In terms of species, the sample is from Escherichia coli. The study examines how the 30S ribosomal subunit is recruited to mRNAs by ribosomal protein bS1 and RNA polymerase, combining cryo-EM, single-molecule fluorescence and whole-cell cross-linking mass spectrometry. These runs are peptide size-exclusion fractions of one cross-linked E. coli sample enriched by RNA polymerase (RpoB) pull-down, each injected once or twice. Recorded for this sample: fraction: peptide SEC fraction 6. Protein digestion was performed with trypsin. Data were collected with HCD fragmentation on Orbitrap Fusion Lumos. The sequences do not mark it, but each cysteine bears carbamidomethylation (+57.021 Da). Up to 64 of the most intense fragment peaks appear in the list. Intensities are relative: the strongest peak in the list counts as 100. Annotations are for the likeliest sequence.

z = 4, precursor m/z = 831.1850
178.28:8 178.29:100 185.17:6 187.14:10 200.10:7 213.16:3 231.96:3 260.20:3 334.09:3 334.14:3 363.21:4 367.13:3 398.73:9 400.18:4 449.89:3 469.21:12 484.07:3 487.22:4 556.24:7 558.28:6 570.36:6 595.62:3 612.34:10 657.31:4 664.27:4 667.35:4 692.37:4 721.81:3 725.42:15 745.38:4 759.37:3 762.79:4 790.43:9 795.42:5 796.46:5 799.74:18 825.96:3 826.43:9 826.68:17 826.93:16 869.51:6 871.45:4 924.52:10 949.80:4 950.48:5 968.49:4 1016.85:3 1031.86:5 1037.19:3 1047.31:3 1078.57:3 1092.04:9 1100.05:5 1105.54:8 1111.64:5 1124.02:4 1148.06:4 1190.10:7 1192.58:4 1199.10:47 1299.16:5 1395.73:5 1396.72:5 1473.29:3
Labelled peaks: 871.45 is y14++, 1299.16 is y22++, 1037.19 is y27+++, 213.16 is b2+ +VL, 612.34 is b6+, 725.42 is b7+ +L, 796.46 is b8+ +A, 924.52 is b9+ +Q, 1092.04 is y18-NH3++, 185.17 is a2+, 826.68 is precursor-H2O++++, 826.93 is precursor-NH3++++, 400.18 is int AEQA, 657.31 is int PTTDEL
Assignment: VLAEQALAQPTTDELM(+15.99)TLVNKFIEEKTIC
Confidence: weak, 60%
Runners-up: nothing close
Measured neutral mass: 3320.711 Da